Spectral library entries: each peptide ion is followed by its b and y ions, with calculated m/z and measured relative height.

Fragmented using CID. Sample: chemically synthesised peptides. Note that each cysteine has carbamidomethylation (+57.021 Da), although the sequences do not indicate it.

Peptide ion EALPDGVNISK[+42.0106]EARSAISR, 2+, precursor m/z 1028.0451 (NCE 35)
533.304: 2.0 [y5]
760.442: 3.0 [y7]
765.423: 100.0 [y14^2]
871.463: 5.0 [y16^2]
928.005: 2.0 [y17^2]
963.524: 13.0 [y18^2]
996.500: 4.0 [b10]
1880.971: 1.0 [b18]

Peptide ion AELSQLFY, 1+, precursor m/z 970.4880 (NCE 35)
314.171: 4.0 [b3]
329.150: 5.0 [y2]
401.203: 2.0 [b4]
442.234: 4.0 [y3]
529.262: 16.0 [b5]
570.292: 4.0 [y4]
642.346: 53.0 [b6]
657.324: 5.0 [y5]
770.408: 6.0 [y6]
789.414: 100.0 [b7]

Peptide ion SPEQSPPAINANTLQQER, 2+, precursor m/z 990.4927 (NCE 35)
432.220: 4.0 [y3]
442.193: 3.0 [b4]
529.225: 15.0 [b5]
560.279: 8.0 [y4]
673.363: 6.0 [y5]
677.857: 2.0 [y12^2]
726.384: 67.0 [y13^2]
769.900: 6.0 [y14^2]
774.410: 6.0 [y6]
794.368: 5.0 [b8]
833.929: 5.0 [y15^2]
888.453: 10.0 [y7]
898.450: 4.0 [y16^2]
907.452: 19.0 [b9]
946.977: 3.0 [y17^2]
959.490: 12.0 [y8]
1021.495: 3.0 [b10]
1073.533: 45.0 [y9]
1092.532: 3.0 [b11]
1186.617: 15.0 [y10]
1206.575: 3.0 [b12]
1257.655: 3.0 [y11]
1307.623: 2.0 [b13]
1354.707: 17.0 [y12]
1420.707: 4.0 [b14]
1451.760: 100.0 [y13]
1538.792: 21.0 [y14]
1548.765: 3.0 [b15]
1666.851: 2.0 [y15]
1676.824: 2.0 [b16]
1795.893: 1.0 [y16]
1805.866: 3.0 [b17]

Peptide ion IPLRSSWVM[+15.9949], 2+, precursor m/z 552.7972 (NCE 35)
166.053: 21.0 [y1]
211.144: 3.0 [b2]
265.122: 26.0 [y2]
324.228: 2.0 [b3]
420.740: 2.0 [b7^2]
451.201: 9.0 [y3]
470.274: 10.0 [b8^2]
480.329: 10.0 [b4]
496.255: 100.0 [y8^2]
538.233: 3.0 [y4]
567.361: 4.0 [b5]
625.265: 4.0 [y5]
654.393: 12.0 [b6]
781.366: 6.0 [y6]
840.473: 45.0 [b7]
894.450: 15.0 [y7]
939.541: 96.0 [b8]
991.503: 12.0 [y8]

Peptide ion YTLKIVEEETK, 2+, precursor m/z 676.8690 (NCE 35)
248.160: 3.0 [y2]
265.118: 11.0 [b2]
310.194: 2.0 [b5^2]
359.729: 74.0 [b6^2]
377.203: 2.0 [y3]
378.202: 15.0 [b3]
488.771: 12.0 [b8^2]
506.297: 2.0 [b4]
544.814: 100.0 [y9^2]
553.292: 2.0 [b9^2]
595.337: 35.0 [y10^2]
619.381: 6.0 [b5]
635.288: 8.0 [y5]
734.357: 1.0 [y6]
975.536: 73.0 [y8]
976.535: 22.0 [b8]
1088.620: 41.0 [y9]
1189.667: 3.0 [y10]
1206.625: 5.0 [b10]